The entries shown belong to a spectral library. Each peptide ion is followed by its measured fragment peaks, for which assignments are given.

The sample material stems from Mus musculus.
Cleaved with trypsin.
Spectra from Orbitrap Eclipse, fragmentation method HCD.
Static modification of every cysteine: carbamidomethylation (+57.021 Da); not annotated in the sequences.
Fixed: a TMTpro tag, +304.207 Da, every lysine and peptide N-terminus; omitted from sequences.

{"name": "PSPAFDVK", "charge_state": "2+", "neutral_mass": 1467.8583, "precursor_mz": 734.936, "peaks": [[451.319, 999, "y1"], [919.482, 924, "b6"], [550.388, 877, "y2"], [1313.744, 838], [1312.738, 816], [489.298, 809, "b2"], [980.571, 761, "y6"], [305.214, 735, "intact tag"], [1311.738, 690], [1308.726, 644], [230.170, 586], [181.599, 461], [812.482, 437, "y4"], [1307.727, 411], [657.388, 368, "b4"], [418.298, 362], [1018.550, 347, "b7"], [1310.737, 321], [665.414, 317, "y3"], [1164.655, 299], [233.180, 253], [804.456, 218, "b5"], [1239.698, 203], [987.612, 198], [461.304, 191, "a2"], [629.393, 187, "a4"], [431.192, 175, "int. PAFD"], [508.341, 166], [390.303, 158], [388.288, 128], [232.177, 112], [883.521, 107, "y5"], [725.930, 106, "parent-H2O++"], [623.368, 104], [471.287, 103, "b2-H2O"], [288.203, 103], [1067.601, 96, "y7"], [781.438, 96], [618.415, 95], [175.119, 90], [522.355, 89], [1295.727, 89], [705.445, 88], [702.956, 81], [110.071, 78], [1017.475, 77], [776.461, 76, "a5"], [1236.689, 75], [820.436, 74], [1294.725, 70], [374.272, 69, "a1"], [505.330, 67], [583.224, 65], [1314.636, 65], [531.288, 64], [1148.584, 62], [1293.724, 62], [502.265, 61], [980.500, 60], [169.097, 59, "int. PA"], [1313.639, 59], [694.403, 59], [824.450, 58], [990.549, 58, "a7"]]}
Estimated probability: 0.99